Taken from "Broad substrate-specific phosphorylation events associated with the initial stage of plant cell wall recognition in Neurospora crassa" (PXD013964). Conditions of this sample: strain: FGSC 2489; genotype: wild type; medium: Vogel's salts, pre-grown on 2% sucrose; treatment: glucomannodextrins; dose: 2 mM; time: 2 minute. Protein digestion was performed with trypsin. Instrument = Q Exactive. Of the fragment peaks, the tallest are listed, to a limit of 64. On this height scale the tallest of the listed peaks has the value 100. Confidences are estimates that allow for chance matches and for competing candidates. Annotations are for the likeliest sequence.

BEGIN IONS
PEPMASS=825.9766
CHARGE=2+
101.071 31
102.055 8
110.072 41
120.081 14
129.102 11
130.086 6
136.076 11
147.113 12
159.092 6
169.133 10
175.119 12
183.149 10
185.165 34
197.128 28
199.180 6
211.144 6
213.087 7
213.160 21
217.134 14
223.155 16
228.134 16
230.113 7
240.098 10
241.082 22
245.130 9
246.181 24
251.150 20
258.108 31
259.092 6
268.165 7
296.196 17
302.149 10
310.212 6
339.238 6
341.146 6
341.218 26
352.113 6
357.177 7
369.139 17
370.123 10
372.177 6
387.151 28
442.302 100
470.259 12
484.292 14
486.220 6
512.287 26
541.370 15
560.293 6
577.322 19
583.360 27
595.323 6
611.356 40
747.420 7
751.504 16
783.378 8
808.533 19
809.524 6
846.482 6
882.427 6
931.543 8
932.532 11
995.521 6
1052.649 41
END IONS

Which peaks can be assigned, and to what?
ion	m/z
y4	442.302
y10	1052.649
internal PFGPIV	611.356
a2	185.165
imm Q	101.071
internal QEE	387.151
internal PFGPI	512.287
b3	341.218
y2	246.181
b2	213.160
y8	808.533
internal VPV	296.196
internal QEE-H2O	369.139
y7	751.504
y5	541.370
imm F	120.081
y1	147.113
b4	470.259
y1-H2O	129.102
internal PFG	302.149
imm E	102.055
internal GPI	268.165
internal VQE	357.177
y1-NH3	130.086
internal PIV	310.212
b8-H2O	882.427
internal VQEE	486.220

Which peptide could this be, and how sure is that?
  IVQEEPFGPIVPVVK 0.99